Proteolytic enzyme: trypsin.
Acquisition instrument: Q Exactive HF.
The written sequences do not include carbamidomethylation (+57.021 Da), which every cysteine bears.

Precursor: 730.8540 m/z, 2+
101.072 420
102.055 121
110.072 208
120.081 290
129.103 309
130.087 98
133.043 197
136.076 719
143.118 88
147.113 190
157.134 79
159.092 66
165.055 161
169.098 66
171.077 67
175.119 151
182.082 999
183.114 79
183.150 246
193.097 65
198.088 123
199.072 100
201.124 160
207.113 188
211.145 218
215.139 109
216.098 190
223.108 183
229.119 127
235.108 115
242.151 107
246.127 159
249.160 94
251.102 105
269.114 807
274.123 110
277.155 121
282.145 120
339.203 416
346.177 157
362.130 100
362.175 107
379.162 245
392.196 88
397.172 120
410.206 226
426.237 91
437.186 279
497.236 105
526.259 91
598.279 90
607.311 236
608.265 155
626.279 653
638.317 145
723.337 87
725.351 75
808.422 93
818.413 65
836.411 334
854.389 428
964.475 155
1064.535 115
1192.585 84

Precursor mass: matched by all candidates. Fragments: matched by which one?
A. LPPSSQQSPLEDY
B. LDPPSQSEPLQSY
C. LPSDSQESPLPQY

Candidate B, LDPPSQSEPLQSY. b and y ion matches: 2 for A, 10 for B and 2 for C.

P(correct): 99%
Assigned peaks: 101.072 (immonium Q), 102.055 (immonium E), 136.076 (immonium Y), 182.082 (y1), 201.124 (a2), 229.119 (b2), 251.102 (y2-H2O), 269.114 (y2), 282.145 (internal PPS), 339.203 (internal PLQ), 379.162 (y3-H2O), 397.172 (y3), 410.206 (internal PPSQ), 426.237 (internal PLQS), 497.236 (internal PPSQS), 607.311 (y5), 626.279 (internal PPSQSE), 638.317 (b6), 725.351 (b7), 854.389 (b8), 1064.535 (b10), 1192.585 (b11)